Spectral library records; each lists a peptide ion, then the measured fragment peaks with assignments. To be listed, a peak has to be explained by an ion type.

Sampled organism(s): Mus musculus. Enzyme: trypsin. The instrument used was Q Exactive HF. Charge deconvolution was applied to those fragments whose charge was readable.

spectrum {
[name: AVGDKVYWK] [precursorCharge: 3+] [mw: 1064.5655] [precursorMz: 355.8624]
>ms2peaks
129.103 ... 824 = y1-H2O
130.087 ... 226 = y1-NH3
136.076 ... 343 = immonium Y
143.118 ... 999 = a2
147.113 ... 320 = y1
159.092 ... 197 = immonium W
171.113 ... 149 = b2
235.145 ... 108 = int. VY-CO
244.130 ... 39 = int. DK
263.139 ... 39 = int. VY
301.151 ... 50 = int. GDK
322.156 ... 55 = int. YW-CO
333.193 ... 205 = y2
350.150 ... 53 = int. YW
400.220 ... 114 = int. VGDK
496.256 ... 200 = y3
595.325 ... 133 = y4
723.420 ... 51 = y5
895.470 ... 106 = y7
}
Reliability: 99%

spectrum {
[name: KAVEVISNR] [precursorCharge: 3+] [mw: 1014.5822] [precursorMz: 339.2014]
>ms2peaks
102.056 ... 33 = immonium E
143.118 ... 42 = int. AV-CO
158.093 ... 54 = y1-NH3
171.113 ... 35 = int. AV
175.120 ... 232 = y1
183.113 ... 30 = b2-NH3
200.140 ... 29 = b2
202.083 ... 38 = int. SN
229.119 ... 35 = int. VE
272.136 ... 58 = y2-NH3
281.198 ... 49 = b3-H2O
289.163 ... 66 = y2
299.209 ... 105 = b3
300.156 ... 44 = int. AVE
328.185 ... 37 = int. VEV
359.168 ... 84 = y3-NH3
376.195 ... 999 = y3
410.241 ... 128 = b4-H2O
428.252 ... 200 = b4
471.269 ... 32 = y4-H2O
489.280 ... 313 = y4
499.325 ... 100 = a5
509.310 ... 113 = b5-H2O
527.321 ... 272 = b5
}
Reliability: 99%